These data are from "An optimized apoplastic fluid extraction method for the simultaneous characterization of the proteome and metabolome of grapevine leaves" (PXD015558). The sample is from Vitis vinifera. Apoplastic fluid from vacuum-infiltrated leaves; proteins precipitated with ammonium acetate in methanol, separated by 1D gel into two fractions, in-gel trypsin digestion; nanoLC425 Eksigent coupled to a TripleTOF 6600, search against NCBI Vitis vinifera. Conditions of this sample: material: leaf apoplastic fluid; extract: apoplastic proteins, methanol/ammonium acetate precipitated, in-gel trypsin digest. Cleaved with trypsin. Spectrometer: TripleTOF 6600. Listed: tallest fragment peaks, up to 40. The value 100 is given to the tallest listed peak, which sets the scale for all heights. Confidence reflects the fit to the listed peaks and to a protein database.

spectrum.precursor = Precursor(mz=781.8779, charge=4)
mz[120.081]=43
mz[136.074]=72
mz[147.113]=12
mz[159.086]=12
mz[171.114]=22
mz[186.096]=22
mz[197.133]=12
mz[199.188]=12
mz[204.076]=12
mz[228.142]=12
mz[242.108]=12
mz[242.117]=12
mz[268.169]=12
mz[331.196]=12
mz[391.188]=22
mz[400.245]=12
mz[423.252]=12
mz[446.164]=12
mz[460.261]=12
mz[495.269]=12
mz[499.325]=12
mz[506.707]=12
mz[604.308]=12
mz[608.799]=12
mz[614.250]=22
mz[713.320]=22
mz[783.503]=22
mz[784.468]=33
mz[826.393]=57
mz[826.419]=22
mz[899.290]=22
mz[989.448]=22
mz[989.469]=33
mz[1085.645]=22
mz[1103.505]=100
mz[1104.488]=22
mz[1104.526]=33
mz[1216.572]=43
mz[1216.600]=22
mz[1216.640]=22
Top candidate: [Acetyl]-GDNREVLYNIISGTSMSC[Carbamidomethyl]PHASGAAAYIK
Posterior probability: 0.25
Alternative assignments: none
Neutral mass: 3123.482 Da
What each peak is: Imm-Y = 136.07, y1 = 147.11, y3 = 423.25, b10(2+) = 608.80, b5 = 614.25, b6 = 713.32, b7 = 826.39, b8 = 989.47, b9 = 1103.51, b9 isotope = 1104.53, b22(2+) = 1216.57, b10 = 1216.60